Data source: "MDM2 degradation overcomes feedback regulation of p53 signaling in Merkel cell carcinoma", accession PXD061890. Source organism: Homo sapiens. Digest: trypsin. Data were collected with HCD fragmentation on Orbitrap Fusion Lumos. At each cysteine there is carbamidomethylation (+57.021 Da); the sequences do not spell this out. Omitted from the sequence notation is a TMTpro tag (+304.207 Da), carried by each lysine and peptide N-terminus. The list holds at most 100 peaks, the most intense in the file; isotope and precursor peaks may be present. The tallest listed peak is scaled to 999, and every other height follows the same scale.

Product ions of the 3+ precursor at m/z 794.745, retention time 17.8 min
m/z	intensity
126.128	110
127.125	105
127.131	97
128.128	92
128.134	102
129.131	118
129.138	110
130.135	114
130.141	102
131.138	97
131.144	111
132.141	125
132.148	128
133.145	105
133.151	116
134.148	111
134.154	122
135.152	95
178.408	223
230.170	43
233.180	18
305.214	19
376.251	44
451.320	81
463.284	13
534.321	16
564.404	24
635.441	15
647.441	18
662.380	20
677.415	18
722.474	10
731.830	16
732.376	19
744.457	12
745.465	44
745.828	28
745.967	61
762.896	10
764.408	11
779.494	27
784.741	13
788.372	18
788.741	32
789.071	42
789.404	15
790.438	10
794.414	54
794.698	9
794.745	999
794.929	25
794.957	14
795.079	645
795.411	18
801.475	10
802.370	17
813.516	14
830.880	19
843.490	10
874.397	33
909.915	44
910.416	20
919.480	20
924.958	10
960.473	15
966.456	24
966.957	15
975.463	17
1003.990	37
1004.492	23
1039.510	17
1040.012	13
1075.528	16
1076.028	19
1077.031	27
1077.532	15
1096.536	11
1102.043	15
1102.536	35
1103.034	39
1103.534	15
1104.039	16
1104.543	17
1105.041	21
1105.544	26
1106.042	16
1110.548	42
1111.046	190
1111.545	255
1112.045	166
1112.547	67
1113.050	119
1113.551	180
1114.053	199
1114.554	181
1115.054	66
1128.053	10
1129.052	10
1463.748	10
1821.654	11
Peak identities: -
Top candidate: no peptide assigned
Precursor neutral mass: 2381.213 Da